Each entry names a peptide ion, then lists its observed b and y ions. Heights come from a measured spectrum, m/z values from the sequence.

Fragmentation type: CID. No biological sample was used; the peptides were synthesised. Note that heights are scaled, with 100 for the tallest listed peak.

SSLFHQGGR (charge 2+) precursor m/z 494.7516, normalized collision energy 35
[175.071,4.5] <b2+>
[175.119,4.5] <y1+>
[209.114,0.1] <y4++>
[232.140,1.6] <y2+>
[277.643,25.7] <y5++>
[288.155,12.0] <b3+>
[289.162,22.9] <y3+>
[351.178,34.7] <y6++>
[379.185,0.5] <b7++>
[407.696,34.9] <b8++>
[407.720,34.9] <y7++>
[417.220,56.5] <y4+>
[435.224,4.2] <b4+>
[451.236,19.3] <y8++>
[554.279,100.0] <y5+>
[572.283,20.3] <b5+>
[700.341,13.3] <b6+>
[701.348,62.7] <y6+>
[757.363,1.5] <b7+>
[814.384,9.8] <b8+>
[814.432,9.8] <y7+>
[901.464,0.2] <y8+>

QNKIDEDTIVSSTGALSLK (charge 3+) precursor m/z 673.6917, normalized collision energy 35
[243.109,5.2] <b2+>
[260.197,8.0] <y2+>
[266.179,0.7] <y5++>
[300.161,2.1] <b5++>
[345.213,2.8] <y7++>
[347.229,41.6] <y3+>
[364.682,0.4] <b6++>
[371.204,13.3] <b3+>
[388.729,2.5] <y8++>
[422.196,3.8] <b7++>
[432.245,2.3] <y9++>
[460.313,12.2] <y4+>
[472.720,22.4] <b8++>
[481.779,12.6] <y10++>
[484.288,3.0] <b4+>
[529.262,72.7] <b9++>
[531.350,19.8] <y5+>
[538.322,10.7] <y11++>
[578.796,100.0] <b10++>
[588.372,77.5] <y6+>
[599.315,64.7] <b5+>
[622.312,48.7] <b11++>
[646.359,12.9] <y13++>
[665.828,25.2] <b12++>
[689.419,50.9] <y7+>
[710.880,4.9] <y14++>
[716.352,30.2] <b13++>
[728.357,8.8] <b6+>
[744.862,12.8] <b14++>
[768.394,28.5] <y15++>
[776.451,46.0] <y8+>
[780.381,23.3] <b15++>
[836.923,60.9] <b16++>
[843.384,4.2] <b7+>
[863.483,92.8] <y9+>
[880.439,26.8] <b17++>
[936.981,19.2] <b18++>
[944.432,15.3] <b8+>
[962.552,65.3] <y10+>
[1057.516,15.0] <b9+>
[1075.636,3.7] <y11+>
[1156.584,2.0] <b10+>
[1176.683,3.3] <y12+>
[1431.696,0.5] <b13+>

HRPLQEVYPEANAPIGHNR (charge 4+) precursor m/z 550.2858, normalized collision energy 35
[161.752,0.3] <y4+++>
[175.119,5.7] <y1+>
[196.114,0.3] <b3++>
[199.447,6.9] <y5+++>
[211.459,5.8] <b5+++>
[242.125,6.3] <y4++>
[252.656,2.1] <b4++>
[254.473,0.3] <b6+++>
[255.477,0.3] <y7+++>
[287.496,1.2] <b7+++>
[289.162,4.6] <y2+>
[293.491,3.0] <y8+++>
[294.167,9.2] <b2+>
[316.685,8.4] <b5++>
[317.170,8.4] <y9+++>
[347.193,62.1] <y6++>
[360.184,2.0] <y10+++>
[374.201,4.3] <b9+++>
[381.206,25.2] <b6++>
[382.712,11.8] <y7++>
[391.220,1.2] <b3+>
[392.535,23.6] <y11+++>
[417.216,17.7] <b10+++>
[426.221,11.1] <y3+>
[430.741,41.6] <b7++>
[439.733,8.1] <y8++>
[440.895,17.9] <b11+++>
[446.890,12.3] <y12+++>
[475.252,20.2] <y9++>
[478.909,19.0] <b12+++>
[479.913,5.8] <y13+++>
[483.242,57.1] <y4+>
[502.588,36.6] <b13+++>
[504.304,13.8] <b4+>
[512.272,86.8] <b8++>
[534.939,23.8] <b14+++>
[539.773,8.0] <y10++>
[560.799,3.9] <b9++>
[572.634,3.9] <b15+++>
[588.299,80.7] <y11++>
[591.641,2.9] <b16+++>
[596.326,17.1] <y5+>
[603.308,5.0] <y16+++>
[625.320,59.1] <b10++>
[632.363,13.9] <b5+>
[635.659,9.2] <y17+++>
[637.327,4.9] <b17+++>
[660.838,57.0] <b11++>
[669.831,42.4] <y12++>
[675.341,7.3] <b18+++>
[687.692,15.8] <y18+++>
[693.379,100.0] <y6+>
[717.860,71.7] <b12++>
[753.378,76.4] <b13++>
[761.405,12.2] <b6+>
[764.416,6.8] <y7+>
[783.887,8.3] <y14++>
[858.447,4.3] <b15++>
[860.474,12.3] <b7+>
[878.459,4.8] <y8+>
[904.458,0.6] <y16++>
[949.496,4.3] <y9+>
[955.487,0.4] <b17++>
[1012.508,0.6] <b18++>
[1023.537,12.8] <b8+>
[1078.539,1.1] <y10+>
[1120.590,0.2] <b9+>
[1175.592,0.7] <y11+>
[1249.632,0.4] <b10+>

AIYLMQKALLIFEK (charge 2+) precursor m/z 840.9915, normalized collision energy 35
[276.155,6.6] <y2+>
[348.192,37.5] <b3+>
[417.260,1.5] <y7++>
[423.224,60.1] <y3+>
[460.257,3.3] <b8++>
[461.276,19.6] <b4+>
[481.308,2.2] <y8++>
[516.799,5.3] <b9++>
[536.308,43.8] <y4+>
[545.337,2.6] <y9++>
[573.341,10.0] <b10++>
[592.316,13.6] <b5+>
[610.857,16.0] <y10++>
[629.883,2.2] <b11++>
[649.392,37.2] <y5+>
[667.399,36.0] <y11++>
[703.417,2.9] <b12++>
[720.375,12.6] <b6+>
[748.931,100.0] <y12++>
[762.476,29.2] <y6+>
[767.939,1.5] <b13++>
[805.473,8.6] <y13++>
[833.513,59.8] <y7+>
[848.470,7.0] <b7+>
[919.507,22.1] <b8+>
[961.608,60.3] <y8+>
[1032.591,31.1] <b9+>
[1089.667,49.9] <y9+>
[1145.675,37.3] <b10+>
[1220.707,62.8] <y10+>
[1258.759,40.1] <b11+>
[1333.791,16.3] <y11+>
[1405.828,11.8] <b12+>
[1496.854,9.2] <y12+>
[1534.870,8.7] <b13+>
[1609.939,0.1] <y13+>

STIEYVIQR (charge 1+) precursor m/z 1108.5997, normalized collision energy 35
[416.262,4.5] <y3+>
[431.214,3.5] <b4+>
[515.330,4.4] <y4+>
[594.277,8.5] <b5+>
[678.393,100.0] <y5+>
[693.345,11.0] <b6+>
[806.429,4.3] <b7+>
[807.436,4.0] <y6+>
[920.520,5.9] <y7+>
[934.488,1.1] <b8+>
[1021.568,2.3] <y8+>

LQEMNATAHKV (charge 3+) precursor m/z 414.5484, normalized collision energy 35
[118.086,0.1] <y1+>
[123.594,0.1] <y2++>
[192.124,0.3] <y3++>
[227.642,1.2] <y4++>
[242.150,23.2] <b2+>
[246.181,3.9] <y2+>
[278.166,4.8] <y5++>
[313.685,2.4] <y6++>
[371.193,11.0] <b3+>
[383.240,6.0] <y3+>
[436.226,8.8] <y8++>
[454.277,9.4] <y4+>
[498.732,1.2] <b9++>
[500.748,100.0] <y9++>
[555.325,16.5] <y5+>
[562.779,4.5] <b10++>
[564.777,21.2] <y10++>
[616.276,4.1] <b5+>
[626.362,2.2] <y6+>
[687.313,3.0] <b6+>
[740.405,1.8] <y7+>
[788.361,0.1] <b7+>
[859.398,0.1] <b8+>
[871.445,0.3] <y8+>
[996.457,0.2] <b9+>
[1000.488,0.1] <y9+>

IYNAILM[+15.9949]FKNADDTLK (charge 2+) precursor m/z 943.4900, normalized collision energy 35
[277.155,2.2] <b2+>
[361.245,26.6] <y3+>
[391.198,15.7] <b3+>
[452.740,1.1] <y8++>
[462.235,39.3] <b4+>
[476.271,41.7] <y4+>
[526.275,2.0] <y9++>
[575.319,25.8] <b5+>
[591.298,15.2] <y5+>
[648.344,1.3] <b11++>
[656.334,13.8] <y11++>
[662.336,18.0] <y6+>
[688.403,12.2] <b6+>
[705.858,7.3] <b12++>
[712.876,13.6] <y12++>
[748.395,16.7] <y13++>
[763.371,4.7] <b13++>
[776.378,78.4] <y7+>
[805.416,59.4] <y14++>
[813.895,17.4] <b14++>
[835.438,13.2] <b7+>
[870.437,6.3] <b15++>
[886.948,20.1] <y15++>
[904.473,47.2] <y8+>
[982.507,13.7] <b8+>
[1051.542,63.8] <y9+>
[1110.602,9.1] <b9+>
[1198.577,60.0] <y10+>
[1224.645,7.3] <b10+>
[1295.682,9.1] <b11+>
[1311.661,100.0] <y11+>
[1410.709,47.4] <b12+>
[1424.745,21.8] <y12+>
[1495.782,6.9] <y13+>
[1525.736,33.2] <b13+>
[1609.825,6.6] <y14+>
[1626.783,6.4] <b14+>
[1739.867,9.0] <b15+>
[1772.889,0.4] <y15+>

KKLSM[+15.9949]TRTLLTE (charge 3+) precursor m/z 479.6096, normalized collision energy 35
[129.102,0.1] <b2++>
[148.060,8.1] <y1+>
[229.160,0.1] <b4++>
[249.108,12.0] <y2+>
[257.197,0.2] <b2+>
[362.192,0.9] <y3+>
[370.281,0.6] <b3+>
[417.240,0.3] <y7++>
[457.313,1.5] <b4+>
[490.758,0.2] <y8++>
[534.274,0.1] <y9++>
[538.318,4.9] <b9++>
[576.324,0.3] <y5+>
[590.816,0.9] <y10++>
[594.860,43.2] <b10++>
[604.349,1.4] <b5+>
[645.384,100.0] <b11++>
[654.863,2.9] <y11++>
[732.425,0.3] <y6+>
[833.473,0.1] <y7+>
[861.497,0.5] <b7+>
[962.545,0.1] <b8+>
[1075.629,0.1] <b9+>

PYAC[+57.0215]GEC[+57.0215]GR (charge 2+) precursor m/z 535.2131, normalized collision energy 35
[175.119,0.2] <y1+>
[232.140,2.8] <y2+>
[261.110,29.3] <y4++>
[261.123,29.3] <b2+>
[332.160,14.6] <b3+>
[369.637,2.5] <y6++>
[392.171,10.1] <y3+>
[405.155,1.8] <y7++>
[486.687,5.5] <y8++>
[492.191,11.7] <b4+>
[521.214,4.6] <y4+>
[549.213,0.8] <b5+>
[578.235,25.9] <y5+>
[678.255,5.5] <b6+>
[738.266,39.1] <y6+>
[809.303,100.0] <y7+>
[838.286,1.5] <b7+>
[895.307,0.5] <b8+>
[972.366,15.1] <y8+>

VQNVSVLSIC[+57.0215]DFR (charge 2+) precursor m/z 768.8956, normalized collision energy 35
[228.134,6.6] <b2+>
[322.187,12.7] <y2+>
[342.177,16.3] <b3+>
[399.184,0.4] <y6++>
[437.214,7.7] <y3+>
[441.246,22.5] <b4+>
[505.260,0.1] <y8++>
[528.278,5.0] <b5+>
[597.245,60.7] <y4+>
[598.311,11.5] <y10++>
[627.346,21.4] <b6+>
[655.332,6.0] <y11++>
[710.329,32.4] <y5+>
[719.361,3.7] <y12++>
[740.430,42.9] <b7+>
[797.361,97.4] <y6+>
[827.462,9.5] <b8+>
[910.445,92.8] <y7+>
[940.546,9.4] <b9+>
[1009.514,25.5] <y8+>
[1096.546,100.0] <y9+>
[1100.577,4.7] <b10+>
[1195.614,11.3] <y10+>
[1215.604,8.7] <b11+>
[1309.657,31.9] <y11+>
[1362.672,4.3] <b12+>

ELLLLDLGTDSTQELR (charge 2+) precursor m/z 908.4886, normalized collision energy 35
[288.203,4.5] <y2+>
[356.218,8.4] <b3+>
[417.246,8.1] <y3+>
[469.302,11.0] <b4+>
[475.233,0.1] <y8++>
[545.304,8.3] <y4+>
[560.286,0.4] <y10++>
[582.386,12.3] <b5+>
[617.799,1.0] <y11++>
[646.352,9.2] <y5+>
[674.341,0.9] <y12++>
[697.413,30.6] <b6+>
[730.883,9.0] <y13++>
[733.384,22.6] <y6+>
[787.425,11.3] <y14++>
[810.497,32.5] <b7+>
[843.967,1.4] <y15++>
[848.411,29.2] <y7+>
[867.519,16.9] <b8+>
[949.458,32.9] <y8+>
[968.566,11.0] <b9+>
[1006.480,100.0] <y9+>
[1083.593,11.1] <b10+>
[1119.564,28.8] <y10+>
[1170.625,4.6] <b11+>
[1234.591,58.0] <y11+>
[1271.673,3.4] <b12+>
[1347.675,26.5] <y12+>
[1399.731,5.7] <b13+>
[1460.759,6.7] <y13+>
[1528.774,4.6] <b14+>
[1573.843,0.6] <y14+>
[1641.858,6.7] <b15+>
[1686.927,0.5] <y15+>

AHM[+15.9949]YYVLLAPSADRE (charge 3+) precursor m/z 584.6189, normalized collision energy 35
[178.573,0.1] <b3++>
[209.103,0.1] <b2+>
[210.098,0.1] <y3++>
[289.132,0.1] <y5++>
[304.162,1.1] <y2+>
[337.659,39.0] <y6++>
[341.636,0.3] <b5++>
[356.139,0.3] <b3+>
[373.177,9.8] <y7++>
[391.171,0.8] <b6++>
[419.188,2.7] <y3+>
[429.719,2.3] <y8++>
[447.713,10.9] <b7++>
[486.261,1.7] <y9++>
[490.226,0.3] <y4+>
[504.255,46.9] <b8++>
[519.202,0.5] <b4+>
[535.796,1.3] <y10++>
[539.773,80.6] <b9++>
[577.258,2.5] <y5+>
[588.299,0.2] <b10++>
[617.327,0.2] <y11++>
[631.816,2.0] <b11++>
[667.334,1.7] <b12++>
[674.310,100.0] <y6+>
[682.265,0.7] <b5+>
[698.859,0.4] <y12++>
[724.848,0.9] <b13++>
[745.348,15.6] <y7+>
[772.377,0.2] <y13++>
[781.334,2.8] <b6+>
[802.898,5.6] <b14++>
[858.432,3.4] <y8+>
[894.418,6.8] <b7+>
[971.516,0.4] <y9+>
[1007.502,4.5] <b8+>
[1070.584,0.1] <y10+>
[1078.539,11.5] <b9+>

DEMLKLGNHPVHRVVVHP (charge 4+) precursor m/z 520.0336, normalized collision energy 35
[226.137,2.4] <y4++>
[236.150,0.6] <y6+++>
[245.077,13.5] <b2+>
[253.130,1.8] <y2+>
[281.836,1.3] <y7+++>
[309.152,0.9] <b5++>
[347.210,10.2] <y9+++>
[352.198,1.0] <y3+>
[376.117,5.7] <b3+>
[379.190,1.0] <b10+++>
[392.896,4.2] <y10+++>
[394.205,2.2] <b7++>
[412.213,4.7] <b11+++>
[422.251,3.5] <y7++>
[430.911,1.6] <y11+++>
[449.918,10.3] <y12+++>
[451.226,2.8] <b8++>
[451.266,2.8] <y4+>
[489.201,12.2] <b4+>
[509.933,9.0] <b13+++>
[520.312,0.2] <y9++>
[530.311,10.6] <y14+++>
[542.956,2.4] <b14+++>
[550.335,3.5] <y5+>
[568.006,11.8] <y15+++>
[568.282,21.9] <b10++>
[611.686,100.0] <y16+++>
[617.296,23.3] <b5+>
[617.816,7.5] <b11++>
[645.863,43.8] <y11++>
[654.688,37.7] <b17+++>
[654.700,37.7] <y17+++>
[674.373,9.7] <y12++>
[686.346,2.9] <b12++>
[706.436,4.4] <y6+>
[730.380,6.9] <b6+>
[730.915,6.9] <y13++>
[764.396,1.1] <b13++>
[787.402,9.5] <b7+>
[794.963,5.1] <y14++>
[813.930,1.1] <b14++>
[843.495,1.5] <y7+>
[851.505,0.8] <y15++>
[863.464,1.9] <b15++>
[901.445,2.6] <b8+>
[912.999,18.7] <b16++>
[942.563,0.7] <y8+>
[1038.504,2.7] <b9+>
[1039.616,1.1] <y9+>

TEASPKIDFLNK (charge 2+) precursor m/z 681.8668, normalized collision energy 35
[231.098,22.0] <b2+>
[261.156,15.7] <y2+>
[302.135,7.6] <b3+>
[364.203,0.7] <b7++>
[374.240,4.8] <y3+>
[375.213,2.8] <y6++>
[389.167,8.8] <b4+>
[439.261,3.6] <y7++>
[486.219,2.5] <b5+>
[487.787,24.8] <y8++>
[521.308,61.1] <y4+>
[531.303,37.7] <y9++>
[551.793,2.3] <b10++>
[566.822,100.0] <y10++>
[608.814,4.9] <b11++>
[614.314,4.2] <b6+>
[631.343,5.1] <y11++>
[636.335,14.4] <y5+>
[727.398,10.2] <b7+>
[749.419,13.2] <y6+>
[842.425,66.4] <b8+>
[877.514,6.2] <y7+>
[974.567,75.4] <y8+>
[989.494,11.4] <b9+>
[1061.599,23.3] <y9+>
[1102.578,30.1] <b10+>
[1132.636,19.4] <y10+>
[1216.621,15.5] <b11+>